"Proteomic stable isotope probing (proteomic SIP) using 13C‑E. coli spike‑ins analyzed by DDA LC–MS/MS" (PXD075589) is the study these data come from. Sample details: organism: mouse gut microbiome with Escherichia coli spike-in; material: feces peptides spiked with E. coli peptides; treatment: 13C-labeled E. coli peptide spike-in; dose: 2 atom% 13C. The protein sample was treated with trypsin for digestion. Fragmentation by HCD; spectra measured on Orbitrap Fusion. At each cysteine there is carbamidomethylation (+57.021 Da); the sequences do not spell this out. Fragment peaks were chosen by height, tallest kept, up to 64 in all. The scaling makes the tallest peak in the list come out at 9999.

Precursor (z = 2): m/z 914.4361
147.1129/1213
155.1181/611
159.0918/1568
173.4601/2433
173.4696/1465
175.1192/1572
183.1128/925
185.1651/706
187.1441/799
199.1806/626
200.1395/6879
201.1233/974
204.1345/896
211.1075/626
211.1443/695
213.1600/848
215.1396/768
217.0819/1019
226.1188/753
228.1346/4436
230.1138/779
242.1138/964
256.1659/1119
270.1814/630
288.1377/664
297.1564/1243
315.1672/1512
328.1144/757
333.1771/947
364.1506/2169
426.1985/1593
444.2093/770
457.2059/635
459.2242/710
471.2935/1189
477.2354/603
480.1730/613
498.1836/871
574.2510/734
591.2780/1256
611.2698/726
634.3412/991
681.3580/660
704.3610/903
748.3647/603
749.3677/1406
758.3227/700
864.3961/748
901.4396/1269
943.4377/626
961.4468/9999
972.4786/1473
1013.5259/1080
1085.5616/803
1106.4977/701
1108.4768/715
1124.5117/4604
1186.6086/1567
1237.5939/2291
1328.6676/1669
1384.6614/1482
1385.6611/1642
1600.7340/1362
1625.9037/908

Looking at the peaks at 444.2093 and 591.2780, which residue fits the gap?
The interval measures 147.0687 and matches phenylalanine (F), residue mass 147.0684.

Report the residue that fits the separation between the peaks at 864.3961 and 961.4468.
gap=97.0507; residue=proline (P); residue mass=97.0528

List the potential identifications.
#1 NISEFLYPDDSTIEGK (prob. 99%)

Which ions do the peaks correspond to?
y9 961.45; a2 200.14; y10 1124.51; b2 228.13; y11 1237.59; internal SEF 364.15; y12 13C 1385.66; b4-H2O 426.20; b3 315.17; y12 1384.66; y7 749.37; y14 1600.73; b5 591.28; b3-H2O 297.16; y1 147.11; internal SE 217.08; y6 634.34; internal IS 201.12; y3 333.18; internal IS-H2O 183.11; b6 704.36; y2 204.13; internal TI-CO 187.14; b4 444.21; internal TI 215.14; internal PDD 328.11; y8 864.40; b5-NH3 574.25; y10-H2O 1106.50; y9-H2O 943.44; b2-NH3 211.11; internal ISEF 477.24

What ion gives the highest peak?
m/z 961.4468 = y9; the last 9 residues (PDDSTIEGK), charge 1+.

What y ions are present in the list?
y1, y2, y3, y6, y7, y8, y9, y10, y11, y12 and y14.

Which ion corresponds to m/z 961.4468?
m/z 961.4468 is due to y9, that is, the last 9 residues (PDDSTIEGK), charge 1+.

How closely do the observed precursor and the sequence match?
Taking 914.4360 as the calculated m/z, the error equals +0.1 ppm.